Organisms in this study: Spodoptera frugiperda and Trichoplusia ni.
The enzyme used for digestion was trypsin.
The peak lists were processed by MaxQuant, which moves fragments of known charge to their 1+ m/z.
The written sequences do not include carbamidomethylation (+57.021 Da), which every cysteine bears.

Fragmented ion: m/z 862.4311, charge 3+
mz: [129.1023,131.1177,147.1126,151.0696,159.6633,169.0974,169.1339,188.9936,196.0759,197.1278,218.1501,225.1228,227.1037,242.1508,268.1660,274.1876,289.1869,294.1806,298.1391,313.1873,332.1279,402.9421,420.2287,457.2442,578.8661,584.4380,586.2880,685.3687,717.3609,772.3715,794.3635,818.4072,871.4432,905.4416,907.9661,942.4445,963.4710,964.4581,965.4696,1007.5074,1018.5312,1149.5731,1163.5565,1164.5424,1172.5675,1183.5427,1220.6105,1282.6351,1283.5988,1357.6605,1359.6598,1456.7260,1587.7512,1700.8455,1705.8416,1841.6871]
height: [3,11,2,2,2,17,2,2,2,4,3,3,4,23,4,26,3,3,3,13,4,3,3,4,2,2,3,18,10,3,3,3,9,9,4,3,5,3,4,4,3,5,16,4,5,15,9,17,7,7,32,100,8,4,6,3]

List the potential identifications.
IQAMEAQIITEHAMISTPEAMAAK (confident)

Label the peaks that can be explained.
ion	m/z
y1	147.1126
y2	218.1501
y3	289.1869
y4	420.2287
y7	717.3609
y8	818.4072
y9	905.4416
y10	1018.5312
y11	1149.5731
y12	1220.6105
y13	1357.6605
y15	1587.7512
y16	1700.8455
y22++	1172.5675
b2	242.1508
b3	313.1873
b7	772.3715
y1-H2O	129.1023
y22-H2O++	1163.5565
b2-NH3	225.1228
PEA internal	298.1391
AME internal	332.1279